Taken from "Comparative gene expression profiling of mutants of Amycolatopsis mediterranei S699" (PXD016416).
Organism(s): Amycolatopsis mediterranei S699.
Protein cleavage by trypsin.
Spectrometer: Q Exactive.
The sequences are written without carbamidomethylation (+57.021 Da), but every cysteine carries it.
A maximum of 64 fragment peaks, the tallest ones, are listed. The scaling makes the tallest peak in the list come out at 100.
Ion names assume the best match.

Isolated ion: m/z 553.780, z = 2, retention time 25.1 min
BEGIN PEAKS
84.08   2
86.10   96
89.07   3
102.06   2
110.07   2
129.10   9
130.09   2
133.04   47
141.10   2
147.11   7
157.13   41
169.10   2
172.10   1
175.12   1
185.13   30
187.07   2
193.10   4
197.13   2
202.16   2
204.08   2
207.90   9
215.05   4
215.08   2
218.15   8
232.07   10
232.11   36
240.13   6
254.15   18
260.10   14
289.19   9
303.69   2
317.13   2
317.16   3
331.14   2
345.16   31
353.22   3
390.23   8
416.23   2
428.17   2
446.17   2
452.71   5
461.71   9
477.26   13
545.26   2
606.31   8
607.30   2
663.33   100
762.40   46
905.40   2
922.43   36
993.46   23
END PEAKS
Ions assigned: y(1) (147.11) | y(2) (218.15) | y(3) (289.19) | y(4) (390.23) | y(5) (477.26) | y(6) (606.31) | y(7) (663.33) | y(8) (762.40) | y(9) (922.43) | y(9)^2 (461.71) | y(10) (993.46) | b(2) (185.13) | b(3) (345.16) | y(1)-H2O (129.10) | y(1)-NH3 (130.09) | y(9)-NH3 (905.40) | y(9)-H2O^2 (452.71) | a(2) (157.13) | a(3) (317.16) | internal GE (187.07) | internal AC-CO (204.08) | internal AC (232.07) | internal CV-CO (232.11) | internal CV (260.10) | internal CVG (317.13) | internal ACV (331.14) | K-NH3 immonium (84.08) | L/I immonium (86.10) | E immonium (102.06) | C(cam) immonium (133.04)
Candidates:
  IACVGESTAAK (prob. 0.99)
Chemical formula: C45H79N13O17S | Explained intensity: 89% | Backbone bonds with an ion: 10 of 10 | Taxon: Amycolatopsis mediterranei | Residues the ladder does not order: none